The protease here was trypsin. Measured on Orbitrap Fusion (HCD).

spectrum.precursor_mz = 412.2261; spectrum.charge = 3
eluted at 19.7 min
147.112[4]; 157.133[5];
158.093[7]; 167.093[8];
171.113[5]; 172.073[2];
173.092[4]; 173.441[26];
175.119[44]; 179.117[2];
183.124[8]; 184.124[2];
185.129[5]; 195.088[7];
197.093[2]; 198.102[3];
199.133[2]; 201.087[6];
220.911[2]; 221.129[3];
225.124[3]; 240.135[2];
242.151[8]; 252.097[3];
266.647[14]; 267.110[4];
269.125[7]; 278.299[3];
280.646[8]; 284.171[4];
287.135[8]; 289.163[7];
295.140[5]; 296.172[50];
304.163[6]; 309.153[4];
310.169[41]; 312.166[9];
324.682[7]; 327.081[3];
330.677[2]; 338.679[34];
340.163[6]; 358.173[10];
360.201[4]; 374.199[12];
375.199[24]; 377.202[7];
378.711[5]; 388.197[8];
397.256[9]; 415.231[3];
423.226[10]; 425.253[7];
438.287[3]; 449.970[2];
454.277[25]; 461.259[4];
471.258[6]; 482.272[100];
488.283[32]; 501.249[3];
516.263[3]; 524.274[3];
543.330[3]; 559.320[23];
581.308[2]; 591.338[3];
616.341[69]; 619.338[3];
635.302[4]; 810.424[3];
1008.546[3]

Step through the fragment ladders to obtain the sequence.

Precursor neutral mass is 1233.656 Da (m/z 412.2261, charge state 3+).

y series, C-terminal residue first, counted from water plus a proton (19.018):
y1 175.119: +156.101 = R
y2 304.163: +129.044 = E
y3 375.199: +71.036 = A
y4 488.283: +113.084 = L/I
y5 559.320: +71.037 = A
y6 616.341: +57.021 = G
y8 810.424: +194.083 = possibly G + H
The whole peptide (MH+) lies 424.24 above the last y ion, matching an open gap

Start at 1.007 (a proton) and follow the b series from the N-terminus:
b1 183.124: +182.117 = R with the terminal +26.02
b2 312.166: +129.042 = E
b3 425.253: +113.087 = L/I
b4 482.272: +57.019 = G
b5 619.338: +137.066 = H

[+26.0157]-REIGHGALAER, calculated mass 1233.658 Da, is the peptide that was matched. Note that the steps do not separate L from I.

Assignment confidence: highly likely
Labelled peaks: 175.12 y1, 304.16 y2, 375.20 y3, 488.28 y4, 559.32 y5, 616.34 y6, 377.20 y7 2+, 810.42 y8, 183.12 b1, 312.17 b2, 425.25 b3, 482.27 b4, 619.34 b5, 310.17 b5 2+, 338.68 b6 2+, 374.20 b7 2+, 158.09 y1-NH3, 287.14 y2-NH3, 358.17 y3-NH3, 471.26 y4-NH3, 295.14 b2-NH3, 284.17 a2, 397.26 a3, 454.28 a4, 591.34 a5, 157.13 AL-CO internal, 167.09 GH-CO internal, 171.11 IG internal, 173.09 AE-CO internal, 185.13 AL internal, 195.09 GH internal, 201.09 AE internal, 242.15 GAL internal